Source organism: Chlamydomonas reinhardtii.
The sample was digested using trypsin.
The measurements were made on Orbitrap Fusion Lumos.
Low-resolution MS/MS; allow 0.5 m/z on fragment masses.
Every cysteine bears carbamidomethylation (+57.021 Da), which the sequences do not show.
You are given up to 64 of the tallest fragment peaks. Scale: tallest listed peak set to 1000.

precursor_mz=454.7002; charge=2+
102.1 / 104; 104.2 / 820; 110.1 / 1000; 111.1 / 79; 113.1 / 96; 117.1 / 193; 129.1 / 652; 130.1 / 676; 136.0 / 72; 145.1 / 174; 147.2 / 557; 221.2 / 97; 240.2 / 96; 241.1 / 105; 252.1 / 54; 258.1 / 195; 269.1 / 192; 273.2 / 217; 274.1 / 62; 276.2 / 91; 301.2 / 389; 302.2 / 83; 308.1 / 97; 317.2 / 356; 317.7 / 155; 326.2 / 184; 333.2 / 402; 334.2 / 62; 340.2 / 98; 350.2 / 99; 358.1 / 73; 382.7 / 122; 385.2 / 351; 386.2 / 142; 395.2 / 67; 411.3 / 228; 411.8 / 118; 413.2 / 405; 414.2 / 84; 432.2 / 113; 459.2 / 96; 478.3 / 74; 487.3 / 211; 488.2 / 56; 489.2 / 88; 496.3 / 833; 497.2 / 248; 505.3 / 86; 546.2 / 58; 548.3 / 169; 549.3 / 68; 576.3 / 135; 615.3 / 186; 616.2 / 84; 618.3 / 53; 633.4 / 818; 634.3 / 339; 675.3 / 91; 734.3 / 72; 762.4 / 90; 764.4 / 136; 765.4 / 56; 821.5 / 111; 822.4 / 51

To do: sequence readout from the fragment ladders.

Precursor m/z 454.7002, charge 2+, neutral mass 907.386 Da.

y series (read from the C-terminus; start 19.018, water plus a proton):
y1 147.2: +128.2 = K/Q
y ion 333.2: +186.0 = tentatively W, or A + D, or E + G, or S + V, order unknown
y ion 496.3: +163.1 = Y
y ion 633.4: +137.1 = H
y ion 764.4: +131.0 = M
y ion 821.5: +57.1 = G
MH+ minus the last y ion: 86.9 = S

b ions: N-terminus first, starting mass one proton (1.007):
b2 145.1: +144.1 = tentatively G + S, order unknown
b4 413.2: +268.1 = tentatively H + M, order unknown
b5 576.3: +163.1 = Y
b ion 762.4: +186.1 = tentatively W, or A + D, or E + G, or S + V, order unknown
From the end of the b ladder to the whole peptide (MH+, less water): 128.0 = K/Q

Partial sequence: SGMHY[186.1 Da](K/Q).

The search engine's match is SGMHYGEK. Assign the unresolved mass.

Gap 186.1 -> GE (186.064)
Peptide mass: 907.386 Da (calculated).

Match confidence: 99%
Fragment matches: 110.1 H immonium, 496.3 y4, 104.2 M immonium, 633.4 y5, 129.1 y1-H2O, 147.2 y1, 413.2 b4, 333.2 y3, 317.2 y5²⁺ or b6²⁺, 634.3 y5 13C, 497.2 y4 13C, 411.3 y7²⁺, 258.1 b3-H2O or y2-H2O, 117.1 a2, 615.3 y5-H2O or b6-H2O, 145.1 b2, 548.3 a5, 764.4 y6, 576.3 b5, 382.7 y6²⁺, 821.5 y7, 276.2 b3 or y2, 762.4 b7, 414.2 b4 13C, 478.3 y4-H2O, 734.3 a7, 136.0 Y immonium, 395.2 b4-H2O, 765.4 y6 13C, 822.4 y7 13C